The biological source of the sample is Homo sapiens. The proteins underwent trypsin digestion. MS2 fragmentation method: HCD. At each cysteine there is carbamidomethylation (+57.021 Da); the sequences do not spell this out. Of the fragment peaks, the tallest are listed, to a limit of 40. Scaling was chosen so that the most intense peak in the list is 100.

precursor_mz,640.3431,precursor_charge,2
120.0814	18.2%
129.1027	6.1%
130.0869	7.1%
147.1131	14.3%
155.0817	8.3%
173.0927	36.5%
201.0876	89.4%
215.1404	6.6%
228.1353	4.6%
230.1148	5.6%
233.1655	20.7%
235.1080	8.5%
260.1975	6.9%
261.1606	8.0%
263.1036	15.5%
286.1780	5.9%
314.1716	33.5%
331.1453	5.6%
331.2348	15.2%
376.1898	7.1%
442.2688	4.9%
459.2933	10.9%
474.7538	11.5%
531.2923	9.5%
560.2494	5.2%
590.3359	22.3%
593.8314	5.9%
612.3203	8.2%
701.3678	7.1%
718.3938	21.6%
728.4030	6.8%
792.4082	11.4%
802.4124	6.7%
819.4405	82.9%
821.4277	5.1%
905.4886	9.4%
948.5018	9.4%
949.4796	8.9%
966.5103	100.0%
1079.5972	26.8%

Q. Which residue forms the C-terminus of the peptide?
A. Lysine [K].

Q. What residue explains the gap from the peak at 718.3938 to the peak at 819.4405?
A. The residue matching the gap of 101.0467 is threonine (T), residue mass 101.0477.

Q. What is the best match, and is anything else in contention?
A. AQ(+0.98)IFTQMQALK
ID confidence: near certain, 99%

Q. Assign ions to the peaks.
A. 120.08: immonium F | 129.10: y1-H2O | 130.09: y1-NH3 | 147.11: y1 | 173.09: a2 | 201.09: b2 | 230.11: internal TQ | 233.17: internal IF-CO | 260.20: y2 | 261.16: internal IF | 286.18: a3 | 314.17: b3 | 331.15: internal MQA | 331.23: y3 | 442.27: y4-NH3 | 459.29: y4 | 474.75: y8-H2O++ | 531.29: y9-H2O++ | 590.34: y5 | 701.37: y6-NH3 | 718.39: y6 | 802.41: y7-NH3 | 819.44: y7 | 948.50: y8-H2O | 949.48: y8-NH3 | 966.51: y8 | 1079.60: y9

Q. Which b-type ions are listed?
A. b2 and b3.

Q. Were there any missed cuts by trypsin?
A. Zero missed sites.